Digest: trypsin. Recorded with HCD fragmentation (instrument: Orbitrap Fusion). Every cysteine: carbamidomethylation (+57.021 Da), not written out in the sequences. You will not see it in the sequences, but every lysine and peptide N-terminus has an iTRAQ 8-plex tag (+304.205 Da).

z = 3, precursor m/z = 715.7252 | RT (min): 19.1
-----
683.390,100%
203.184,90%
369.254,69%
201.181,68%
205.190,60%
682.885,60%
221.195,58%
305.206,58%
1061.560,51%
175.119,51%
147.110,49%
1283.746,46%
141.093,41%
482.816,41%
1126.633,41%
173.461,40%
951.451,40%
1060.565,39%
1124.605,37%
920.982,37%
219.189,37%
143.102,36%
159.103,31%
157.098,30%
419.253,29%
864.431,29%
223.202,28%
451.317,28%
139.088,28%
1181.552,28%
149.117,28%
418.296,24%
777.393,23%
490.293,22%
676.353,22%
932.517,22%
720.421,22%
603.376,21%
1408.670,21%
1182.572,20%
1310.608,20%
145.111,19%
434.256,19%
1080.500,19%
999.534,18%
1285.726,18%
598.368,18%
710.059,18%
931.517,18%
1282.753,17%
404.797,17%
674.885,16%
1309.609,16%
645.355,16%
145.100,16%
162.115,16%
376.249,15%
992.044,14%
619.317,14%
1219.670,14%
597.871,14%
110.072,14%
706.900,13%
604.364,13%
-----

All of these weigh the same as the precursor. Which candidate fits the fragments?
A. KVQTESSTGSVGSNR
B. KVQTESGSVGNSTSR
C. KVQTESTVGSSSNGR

A fits best. b and y ions that find a matching peak: 12 for A, 10 for B and 10 for C.

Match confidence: almost certain
Peaks accounted for:
y1: 175.12
y6: 619.32
y8: 777.39
y9: 864.43
y10: 951.45
y11: 1080.50
y12: 1181.55
y13: 1309.61
y14: 1408.67
b1^2: 369.25
b3^2: 482.82
b5^2: 597.87
prec-NH3^3: 710.06
b5^2 iso1: 598.37
y13 iso1: 1310.61